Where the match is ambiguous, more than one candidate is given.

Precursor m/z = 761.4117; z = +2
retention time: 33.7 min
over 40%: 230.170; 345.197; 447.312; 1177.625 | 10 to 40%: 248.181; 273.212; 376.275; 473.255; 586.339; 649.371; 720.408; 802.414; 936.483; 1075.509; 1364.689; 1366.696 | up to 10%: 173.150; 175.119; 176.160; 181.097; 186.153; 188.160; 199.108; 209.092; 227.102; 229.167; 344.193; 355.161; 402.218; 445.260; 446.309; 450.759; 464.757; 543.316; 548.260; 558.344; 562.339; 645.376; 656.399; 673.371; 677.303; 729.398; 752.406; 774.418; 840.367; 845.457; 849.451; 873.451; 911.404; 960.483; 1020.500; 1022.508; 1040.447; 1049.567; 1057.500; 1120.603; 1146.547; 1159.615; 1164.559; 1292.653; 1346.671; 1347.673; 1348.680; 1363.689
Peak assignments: 345.197 -> b_1; 447.312 -> y_2; 230.170 -> intact tag; 1177.625 -> y_10; 1075.509 -> b_9; 376.275 -> y_1; 473.255 -> b_3; 936.483 -> y_7; 720.408 -> y_5; 586.339 -> b_4; 802.414 -> b_6; 649.371 -> y_4; 558.344 -> a_4; 445.260 -> a_3; 562.339 -> y_3; 673.371 -> b_5; 873.451 -> b_7; 402.218 -> b_2; 849.451 -> y_6; 752.406 -> prec-H2O^2; 1049.567 -> y_8; 774.418 -> a_6; 1146.547 -> b_10; 960.483 -> b_8; 1159.615 -> y_10-H2O; 845.457 -> a_7; 1057.500 -> b_9-H2O; 1120.603 -> y_9; 645.376 -> a_5
Match: (tmt)-DGAISEASDAK(tmt) [firm]
Molecular formula: C58[13C]8H110N14[15N]2O24 | Calculated mass: 1520.8088 Da | Error: +0.0 ppm | Cleavages seen: 10 of 10 | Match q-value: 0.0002 | Protein match: ATP synthase subunit alpha, mitochondrial (blw, P35381) | Protein positions: 528-538 | Neutral mass: 1520.809 Da | Order taken from the database: none

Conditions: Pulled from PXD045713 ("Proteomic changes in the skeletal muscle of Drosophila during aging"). Organism(s): Drosophila melanogaster. Conditions of this sample: run type: fraction series; strain: w1118; material: thorax (skeletal muscle), male; mixed conditions: age 1 week and 8 weeks; fraction: 9. Digestion: trypsin. Instrument and fragmentation method: Orbitrap Fusion, HCD.